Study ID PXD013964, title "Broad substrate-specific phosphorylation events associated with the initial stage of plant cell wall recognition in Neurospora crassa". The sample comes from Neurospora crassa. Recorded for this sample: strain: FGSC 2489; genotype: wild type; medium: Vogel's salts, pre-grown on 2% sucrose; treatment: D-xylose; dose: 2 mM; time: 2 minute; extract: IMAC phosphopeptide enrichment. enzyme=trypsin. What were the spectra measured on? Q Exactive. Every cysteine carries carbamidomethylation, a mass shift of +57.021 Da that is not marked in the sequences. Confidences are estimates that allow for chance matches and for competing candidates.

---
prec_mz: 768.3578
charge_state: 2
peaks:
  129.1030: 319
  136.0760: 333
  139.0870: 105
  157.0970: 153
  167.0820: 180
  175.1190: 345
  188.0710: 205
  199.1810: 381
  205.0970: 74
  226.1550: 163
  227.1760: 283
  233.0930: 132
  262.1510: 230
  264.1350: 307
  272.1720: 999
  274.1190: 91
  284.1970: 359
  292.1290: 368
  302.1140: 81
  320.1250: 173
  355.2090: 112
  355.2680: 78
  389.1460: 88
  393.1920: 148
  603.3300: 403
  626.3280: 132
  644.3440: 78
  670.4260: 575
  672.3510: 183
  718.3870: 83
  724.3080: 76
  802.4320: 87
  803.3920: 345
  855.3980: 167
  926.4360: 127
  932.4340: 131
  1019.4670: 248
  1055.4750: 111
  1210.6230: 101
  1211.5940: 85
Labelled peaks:
- 175.1190: y1
- 199.1810: a2
- 227.1760: b2
- 272.1720: y2
- 284.1970: b3
- 355.2090: y3-H3PO4
- 626.3280: y6-H3PO4
- 724.3080: y6
- 855.3980: y9-H3PO4
- 926.4360: y10-H3PO4
- 1055.4750: y11-H3PO4
Candidate peptides:
* LLGVEAGGDGVDT(ph)PR, 99%
Modifications: phosphorylation on T13 | Calculated monoisotopic mass: 1534.7029 Da | Matched intensity: 36% | Backbone bonds with an ion: 5 of 14 | Order not shown by the fragments: V4-D9, G10-T13